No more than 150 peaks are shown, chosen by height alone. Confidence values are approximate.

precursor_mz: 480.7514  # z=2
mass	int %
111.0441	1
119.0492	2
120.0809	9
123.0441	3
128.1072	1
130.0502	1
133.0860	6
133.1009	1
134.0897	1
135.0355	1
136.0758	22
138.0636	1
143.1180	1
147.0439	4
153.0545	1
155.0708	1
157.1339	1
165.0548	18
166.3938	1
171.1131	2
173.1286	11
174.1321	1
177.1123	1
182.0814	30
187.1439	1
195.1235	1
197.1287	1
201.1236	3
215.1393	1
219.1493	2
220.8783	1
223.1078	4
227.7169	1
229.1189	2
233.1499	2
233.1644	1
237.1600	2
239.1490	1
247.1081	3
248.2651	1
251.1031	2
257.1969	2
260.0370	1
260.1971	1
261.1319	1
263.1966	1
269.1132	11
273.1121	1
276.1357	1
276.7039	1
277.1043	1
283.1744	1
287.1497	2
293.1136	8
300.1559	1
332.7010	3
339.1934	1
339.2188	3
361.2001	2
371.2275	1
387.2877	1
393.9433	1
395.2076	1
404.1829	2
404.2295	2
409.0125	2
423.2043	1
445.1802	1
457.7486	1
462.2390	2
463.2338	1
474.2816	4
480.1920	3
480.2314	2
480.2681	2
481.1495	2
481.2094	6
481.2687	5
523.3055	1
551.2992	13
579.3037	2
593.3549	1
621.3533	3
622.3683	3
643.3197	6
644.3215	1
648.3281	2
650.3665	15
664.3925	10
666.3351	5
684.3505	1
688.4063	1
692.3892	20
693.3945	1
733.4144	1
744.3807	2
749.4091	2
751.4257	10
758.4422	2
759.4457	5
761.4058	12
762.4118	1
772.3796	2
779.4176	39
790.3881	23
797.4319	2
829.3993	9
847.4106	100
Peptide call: IGFRFASY
Posterior probability: 99%
Competing matches: none
Modified residues: none
Elemental formula: C47H65N11O11
Calculated monoisotopic mass: 959.4865 Da
Mass error: +1.8 ppm
Share of listed intensity explained: 61%
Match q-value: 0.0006
Protein: Sialate O-acetylesterase (SIAE, Q9HAT2)
Species: Homo sapiens
Measured neutral mass: 959.488 Da
Assignments: 847.4106 = y7 | 779.4176 = b7 | 182.0814 = y1 | 790.3881 = y6 | 136.0758 = Imm-Y | 692.3892 = b6 | 761.4058 = b7-H2O | 269.1132 = y2 | 751.4257 = a7 | 664.3925 = a6 | 120.0809 = Imm-F | 829.3993 = y7-H2O | 643.3197 = y5 | 474.2816 = b4 | 621.3533 = b5 | 361.2001 = int GFR | 171.1131 = b2 | 251.1031 = y2-H2O | 772.3796 = y6-H2O | 593.3549 = a5 | 143.1180 = a2 | 762.4118 = b7-H2O isotope | 693.3945 = b6 isotope | 644.3215 = y5 isotope

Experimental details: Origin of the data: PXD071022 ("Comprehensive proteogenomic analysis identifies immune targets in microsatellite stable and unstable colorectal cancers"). The biological source of the sample is Homo sapiens. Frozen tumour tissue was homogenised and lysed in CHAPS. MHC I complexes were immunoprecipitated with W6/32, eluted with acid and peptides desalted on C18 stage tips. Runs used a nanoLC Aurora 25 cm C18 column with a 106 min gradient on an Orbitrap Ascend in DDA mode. Experimental condition: material: primary tumor tissue (colon); clinical group: colorectal adenocarcinoma; extract: HLA class I peptides (W6/32 immunoprecipitation). Proteolytic digestion was not part of the sample preparation. The instrument in this experiment was Orbitrap Ascend.